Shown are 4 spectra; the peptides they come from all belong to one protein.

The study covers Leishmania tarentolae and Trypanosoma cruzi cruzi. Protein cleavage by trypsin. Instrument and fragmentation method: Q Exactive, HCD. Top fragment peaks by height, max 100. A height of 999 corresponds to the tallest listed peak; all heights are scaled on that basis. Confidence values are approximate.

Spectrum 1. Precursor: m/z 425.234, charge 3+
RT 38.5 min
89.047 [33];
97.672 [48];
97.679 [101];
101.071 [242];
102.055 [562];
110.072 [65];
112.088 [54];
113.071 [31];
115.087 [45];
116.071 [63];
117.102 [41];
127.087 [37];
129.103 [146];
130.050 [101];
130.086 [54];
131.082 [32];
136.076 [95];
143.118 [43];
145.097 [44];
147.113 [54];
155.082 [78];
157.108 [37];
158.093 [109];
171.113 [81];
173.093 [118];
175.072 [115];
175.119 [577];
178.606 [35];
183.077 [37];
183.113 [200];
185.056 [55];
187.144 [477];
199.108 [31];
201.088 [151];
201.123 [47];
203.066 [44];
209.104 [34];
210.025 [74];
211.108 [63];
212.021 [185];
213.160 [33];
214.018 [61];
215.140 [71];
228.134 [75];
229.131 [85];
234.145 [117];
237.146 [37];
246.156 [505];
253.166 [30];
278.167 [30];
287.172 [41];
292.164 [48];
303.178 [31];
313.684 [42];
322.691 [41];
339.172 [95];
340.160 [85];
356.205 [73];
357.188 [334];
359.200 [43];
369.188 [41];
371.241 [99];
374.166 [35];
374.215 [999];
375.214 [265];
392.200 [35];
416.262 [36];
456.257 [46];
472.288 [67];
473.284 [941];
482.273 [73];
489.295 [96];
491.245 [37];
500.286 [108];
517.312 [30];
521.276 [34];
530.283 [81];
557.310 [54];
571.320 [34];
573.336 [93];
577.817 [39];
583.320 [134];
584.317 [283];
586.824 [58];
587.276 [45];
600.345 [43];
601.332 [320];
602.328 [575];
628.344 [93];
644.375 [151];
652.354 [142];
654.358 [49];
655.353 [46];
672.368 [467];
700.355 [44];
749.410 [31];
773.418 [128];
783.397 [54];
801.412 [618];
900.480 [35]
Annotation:
ion	m/z
y3	374.215
y4	473.284
b7	801.412
y1	175.119
y5	602.328
imm. E	102.055
y2	246.156
a2	187.144
b6	672.368
y3-NH3	357.188
b5	601.332
y5-H2O	584.317
imm. Q	101.071
int(AE)	201.088
a6	644.375
b5-H2O	583.320
a7	773.418
int(TA)	173.093
y1-NH3	158.093
b4	500.286
b3	371.241
a5	573.336
y2-NH3	229.131
y9^2+	530.283
int(TA-H2O)	155.082
int(VQ)	228.134
y3-H2O	356.205
b4-H2O	482.273
b2	215.140
a4	472.288
y10^2+	586.824
imm. R-NH3	112.088
b7-H2O	783.397
b6-H2O	654.358
b5-H2O^2+	292.164
y4-NH3	456.257
int(TA-CO)	145.097
y10-H2O^2+	577.817
int(AE-H2O)	183.077
y1-H2O	157.108
y4^2+	237.146
b8	900.480
b7-H2O^2+	392.200
y9-H2O^2+	521.276
Matches:
  TLRETAEVQAR [almost certain]

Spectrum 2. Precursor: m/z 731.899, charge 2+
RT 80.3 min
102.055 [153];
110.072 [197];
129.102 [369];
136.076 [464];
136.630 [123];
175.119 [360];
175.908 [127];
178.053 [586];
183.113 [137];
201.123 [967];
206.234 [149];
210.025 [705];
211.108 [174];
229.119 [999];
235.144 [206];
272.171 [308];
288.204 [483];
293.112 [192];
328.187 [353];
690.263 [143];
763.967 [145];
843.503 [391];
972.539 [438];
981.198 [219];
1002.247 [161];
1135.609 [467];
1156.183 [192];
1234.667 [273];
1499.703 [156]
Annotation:
ion	m/z
b2	229.119
a2	201.123
y2	288.204
y9	1135.609
imm. Y	136.076
y8	972.539
y7	843.503
y1	175.119
b3	328.187
y10	1234.667
int(YE)	293.112
b2-H2O	211.108
a1	102.055
Matches:
  EVVYEGQLKELR [almost certain]

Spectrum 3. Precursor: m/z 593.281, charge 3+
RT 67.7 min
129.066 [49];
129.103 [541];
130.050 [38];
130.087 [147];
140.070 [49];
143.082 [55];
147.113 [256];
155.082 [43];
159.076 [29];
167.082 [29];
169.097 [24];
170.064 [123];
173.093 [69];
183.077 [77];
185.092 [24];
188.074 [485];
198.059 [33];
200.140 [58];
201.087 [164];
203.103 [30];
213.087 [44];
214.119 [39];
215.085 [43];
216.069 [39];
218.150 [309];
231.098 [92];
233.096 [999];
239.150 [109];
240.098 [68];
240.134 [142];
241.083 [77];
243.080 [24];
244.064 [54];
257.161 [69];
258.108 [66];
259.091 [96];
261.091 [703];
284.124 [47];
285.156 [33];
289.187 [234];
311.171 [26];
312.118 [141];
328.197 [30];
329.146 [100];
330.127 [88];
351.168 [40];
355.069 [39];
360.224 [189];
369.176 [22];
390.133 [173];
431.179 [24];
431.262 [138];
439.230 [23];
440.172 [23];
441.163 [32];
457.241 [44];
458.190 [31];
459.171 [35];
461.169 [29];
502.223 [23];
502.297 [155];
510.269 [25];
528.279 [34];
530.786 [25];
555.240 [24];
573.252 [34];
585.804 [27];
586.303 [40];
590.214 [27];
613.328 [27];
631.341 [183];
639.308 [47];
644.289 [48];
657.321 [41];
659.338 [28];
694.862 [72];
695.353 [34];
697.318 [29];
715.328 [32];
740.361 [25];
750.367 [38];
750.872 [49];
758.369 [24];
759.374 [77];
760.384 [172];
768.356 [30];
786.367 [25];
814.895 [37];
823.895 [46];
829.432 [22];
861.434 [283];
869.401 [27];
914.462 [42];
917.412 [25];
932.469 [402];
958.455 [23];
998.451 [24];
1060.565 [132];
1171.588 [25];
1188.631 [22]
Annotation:
ion	m/z
a2	233.096
b2	261.091
y1-H2O	129.103
y10	932.469
y2	218.150
y9	861.434
y1	147.113
y3	289.187
y4	360.224
y7	631.341
b3	390.133
y8	760.384
int(EA)	201.087
y6	502.297
y1-NH3	130.087
y5	431.262
y11	1060.565
int(AEQ)	329.146
int(EE)	259.091
int(TE)	231.098
y15^2+	759.374
int(EA-H2O)	183.077
int(EE-H2O)	241.083
y14^2+	694.862
int(QK)	257.161
int(AT)	173.093
int(EQ-H2O)	240.098
int(EQ)	258.108
y2-H2O	200.140
int(AA)	143.082
y15-H2O^2+ 13C	750.872
y16^2+	823.895
int(TE-H2O)	213.087
int(AEQK)	457.241
int(AT-H2O)	155.082
y10-H2O	914.462
y12-NH3^2+	586.303
int(AAA)	214.119
y15-H2O^2+	750.367
y16-H2O^2+	814.895
int(EEAE)	459.171
int(AAAA)	285.156
int(EAEQ)	458.190
int(TE-CO)	203.103
int(QKA)	328.197
b4	461.169
y13^2+	659.338
b5	590.214
y7-H2O	613.328
y12-H2O^2+	585.804
b8	917.412
y11^2+	530.786
y12-NH3	1171.588
b2-H2O	243.080
int(ATEE)	431.179
y12	1188.631
Matches:
  MEEAEQKATEEAAAAAK [almost certain]

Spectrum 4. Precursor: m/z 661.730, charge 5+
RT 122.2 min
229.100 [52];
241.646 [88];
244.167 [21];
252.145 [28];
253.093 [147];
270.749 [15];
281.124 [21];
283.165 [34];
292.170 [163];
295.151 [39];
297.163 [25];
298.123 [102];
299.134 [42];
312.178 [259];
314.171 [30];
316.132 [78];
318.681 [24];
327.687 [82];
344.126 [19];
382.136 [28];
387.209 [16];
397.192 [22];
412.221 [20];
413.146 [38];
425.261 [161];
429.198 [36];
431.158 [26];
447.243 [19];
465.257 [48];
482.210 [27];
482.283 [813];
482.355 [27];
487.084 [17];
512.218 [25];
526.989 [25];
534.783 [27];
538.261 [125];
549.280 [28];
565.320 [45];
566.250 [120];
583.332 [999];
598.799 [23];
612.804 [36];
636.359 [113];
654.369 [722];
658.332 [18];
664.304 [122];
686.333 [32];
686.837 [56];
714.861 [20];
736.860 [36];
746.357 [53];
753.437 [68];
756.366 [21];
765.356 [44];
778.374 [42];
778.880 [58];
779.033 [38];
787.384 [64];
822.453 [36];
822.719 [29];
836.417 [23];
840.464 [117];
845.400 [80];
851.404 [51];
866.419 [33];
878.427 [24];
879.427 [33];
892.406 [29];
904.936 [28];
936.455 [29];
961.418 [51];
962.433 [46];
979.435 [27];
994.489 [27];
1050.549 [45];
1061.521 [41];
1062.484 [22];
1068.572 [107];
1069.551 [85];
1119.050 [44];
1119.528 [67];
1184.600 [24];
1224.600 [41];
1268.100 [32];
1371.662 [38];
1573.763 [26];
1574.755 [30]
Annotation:
ion	m/z
y5	583.332
y4	482.283
y6	654.369
y2	312.178
y5^2+	292.170
y3	425.261
int(DH)	253.093
a5	538.261
int(PSNLHD)	664.304
b5	566.250
y8	840.464
y6-H2O	636.359
y10	1068.572
int(PMS-H2O)	298.123
y4^2+	241.646
y6^2+	327.687
int(PMS)	316.132
y7	753.437
b13^2+	787.384
b13-NH3^2+	778.880
b19^3+	746.357
int(PM)	229.100
b22^3+	851.404
y4-NH3	465.257
y10-H2O	1050.549
y5-H2O	565.320
b13-H2O^2+	778.374
int(PSN)	299.134
b10	1224.600
y2-NH3	295.151
b11	1371.662
b12^2+	736.860
b10^2+	612.804
b4	429.198
y8-H2O	822.453
y5-H2O^2+	283.165
b15^2+	879.427
b22-NH3^2+	1268.100
b11^2+	686.333
b13 13C	1574.755
b3	314.171
b16^2+	936.455
int(PSNLH)	549.280
int(EDH)	382.136
y10^2+	534.783
b13	1573.763
int(DPMS)	431.158
y6-H2O^2+	318.681
int(PSN-H2O)	281.124
y8-NH3^2+	412.221
int(DPM)	344.126
precursor-NH3^5+	658.332
Matches:
  ALEDHPLREYFTTPSNLHDPMSVATGLHR [almost certain]

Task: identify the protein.
Translation initiation factor IF-2, chloroplastic (LtaPh_2211900, A0A640KHR1, Leishmania tarentolae).

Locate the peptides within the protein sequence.
ALEDHPLREYFTTPSNLHDPMSVATGLHR (200-228), EVVYEGQLKELR (740-751), TLRETAEVQAR (807-817), MEEAEQKATEEAAAAAK (818-834).

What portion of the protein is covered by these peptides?
69 of 844 residues covered (8%).